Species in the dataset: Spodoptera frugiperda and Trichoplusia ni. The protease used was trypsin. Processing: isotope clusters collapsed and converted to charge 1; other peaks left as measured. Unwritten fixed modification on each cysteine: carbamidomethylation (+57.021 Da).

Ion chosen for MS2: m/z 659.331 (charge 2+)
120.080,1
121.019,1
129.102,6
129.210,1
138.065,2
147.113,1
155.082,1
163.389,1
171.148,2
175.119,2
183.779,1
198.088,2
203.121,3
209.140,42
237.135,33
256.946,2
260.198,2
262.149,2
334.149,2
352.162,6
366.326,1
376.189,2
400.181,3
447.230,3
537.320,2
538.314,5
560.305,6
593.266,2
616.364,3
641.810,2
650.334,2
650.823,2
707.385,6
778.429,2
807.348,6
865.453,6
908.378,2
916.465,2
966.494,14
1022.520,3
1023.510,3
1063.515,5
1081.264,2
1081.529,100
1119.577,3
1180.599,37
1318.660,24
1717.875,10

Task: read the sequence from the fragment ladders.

Precursor: m/z 659.331; charge: 2+; neutral mass: 1316.647 Da.

The y-ion series, read from the C-terminus, with a start of 19.018 (water plus a proton):
y1 175.119: +156.101 = R
y ion 376.189: +201.070 = a gap (could be N + S, in either order)
y ion 447.230: +71.041 = A
y ion 707.385: +260.155 = a gap (could be F + L/I, in either order)
y ion 778.429: +71.044 = A
y ion 865.453: +87.024 = S
y ion 966.494: +101.041 = T
y ion 1081.529: +115.035 = D
y ion 1180.599: +99.070 = V
Remainder from the last y ion to MH+: 137.06 = H

b series, read from the N-terminus, starting from a proton (1.007):
b2 237.135: +236.128 = a gap (could be H + V, in either order)
b3 352.162: +115.027 = D

The steps fix HVDTSA{260.155}A{201.070}R, where a mass stands for residues that they leave open.

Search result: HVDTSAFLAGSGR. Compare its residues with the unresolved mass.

260.155 Da is FL, whose residues add up to 260.152.
201.070 Da is GSG, whose residues add up to 201.075.
Its calculated mass is 1316.647 Da, and the precursor gives 1316.647.

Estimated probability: 99%
Peak labels:
1081.529	y(11)
209.140	a(2)
1180.599	y(12)
237.135	b(2)
966.494	y(10)
865.453	y(9)
352.162	b(3)
707.385	y(7)
1063.515	y(11)-H2O
447.230	y(5)
334.149	b(3)-H2O
376.189	y(4)
175.119	y(1)
778.429	y(8)
650.334	parent-H2O++
593.266	b(6)-H2O
650.823	parent-NH3++
120.080	imm. F